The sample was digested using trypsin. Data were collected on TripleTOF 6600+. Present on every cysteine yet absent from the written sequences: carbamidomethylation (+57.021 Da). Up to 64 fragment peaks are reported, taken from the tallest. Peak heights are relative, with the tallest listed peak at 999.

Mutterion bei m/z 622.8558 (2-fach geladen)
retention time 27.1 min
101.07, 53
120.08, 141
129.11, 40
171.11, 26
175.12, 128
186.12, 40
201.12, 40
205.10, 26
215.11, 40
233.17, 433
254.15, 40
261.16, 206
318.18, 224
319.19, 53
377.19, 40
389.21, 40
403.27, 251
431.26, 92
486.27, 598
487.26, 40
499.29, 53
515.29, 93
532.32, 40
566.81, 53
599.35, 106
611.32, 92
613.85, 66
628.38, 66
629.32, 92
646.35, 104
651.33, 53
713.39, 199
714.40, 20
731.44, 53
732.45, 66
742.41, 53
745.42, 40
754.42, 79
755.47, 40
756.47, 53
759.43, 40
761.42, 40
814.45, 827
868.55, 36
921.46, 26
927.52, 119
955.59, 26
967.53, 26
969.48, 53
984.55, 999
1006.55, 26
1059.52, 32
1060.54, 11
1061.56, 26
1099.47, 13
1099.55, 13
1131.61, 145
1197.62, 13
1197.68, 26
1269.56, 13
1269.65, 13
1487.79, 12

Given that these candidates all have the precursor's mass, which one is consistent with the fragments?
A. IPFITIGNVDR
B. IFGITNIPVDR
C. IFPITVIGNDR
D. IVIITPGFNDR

Answer B: IFGITNIPVDR. Number of matched b and y ions: 2 for A, 14 for B, 3 for C and 1 for D.

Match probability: 99%
Assigned peaks: 984.55 (y9), 814.45 (y7), 486.27 (y4), 233.17 (a2), 318.18 (b3), 261.16 (b2), 713.39 (y6), 1131.61 (y10), 120.08 (imm F), 927.52 (y8), 599.35 (y5), 646.35 (b6), 431.26 (b4), 629.32 (b6-NH3), 613.85 (precursor-H2O 2+), 731.44 (a7), 742.41 (b7-NH3), 532.32 (b5), 389.21 (y3), 759.43 (b7), 205.10 (internal FG), 967.53 (y9-NH3)